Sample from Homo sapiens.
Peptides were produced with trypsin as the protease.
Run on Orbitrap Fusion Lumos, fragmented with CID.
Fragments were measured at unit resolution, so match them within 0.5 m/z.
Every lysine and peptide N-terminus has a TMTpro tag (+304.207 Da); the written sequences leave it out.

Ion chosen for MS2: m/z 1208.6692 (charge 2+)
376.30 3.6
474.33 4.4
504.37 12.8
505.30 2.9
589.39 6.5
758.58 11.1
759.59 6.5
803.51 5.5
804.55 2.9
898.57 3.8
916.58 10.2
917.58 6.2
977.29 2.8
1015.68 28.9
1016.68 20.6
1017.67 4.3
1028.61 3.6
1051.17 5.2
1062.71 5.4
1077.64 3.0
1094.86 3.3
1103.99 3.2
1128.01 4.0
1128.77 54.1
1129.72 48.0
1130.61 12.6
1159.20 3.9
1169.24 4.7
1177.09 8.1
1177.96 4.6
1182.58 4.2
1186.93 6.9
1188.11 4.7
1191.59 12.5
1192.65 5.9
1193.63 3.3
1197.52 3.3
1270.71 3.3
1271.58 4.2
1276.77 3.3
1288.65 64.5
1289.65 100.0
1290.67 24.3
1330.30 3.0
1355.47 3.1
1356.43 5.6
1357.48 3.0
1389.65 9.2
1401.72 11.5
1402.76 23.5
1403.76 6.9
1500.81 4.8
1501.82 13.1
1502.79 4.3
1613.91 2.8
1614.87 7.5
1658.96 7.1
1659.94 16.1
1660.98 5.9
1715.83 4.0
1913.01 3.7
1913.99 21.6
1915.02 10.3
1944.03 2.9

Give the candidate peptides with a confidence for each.
#1 AQPTTLVLPPQYVDDVISR (prob. 99%)

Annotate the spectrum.
376.30: b(1)
474.33: y(4)
504.37: b(2)
505.30: b(2) M+1
589.39: y(5)
898.57: b(6)-H2O
916.58: b(6)
917.58: b(6) M+1
1015.68: b(7)
1016.68: b(7) M+1
1077.64: y(9)-NH3
1128.77: b(8)
1129.72: b(8) M+1
1191.59: y(10)
1192.65: y(10) M+1
1270.71: y(11)-H2O
1271.58: y(11)-NH3
1288.65: y(11)
1401.72: y(12)
1500.81: y(13)
1913.01: y(17)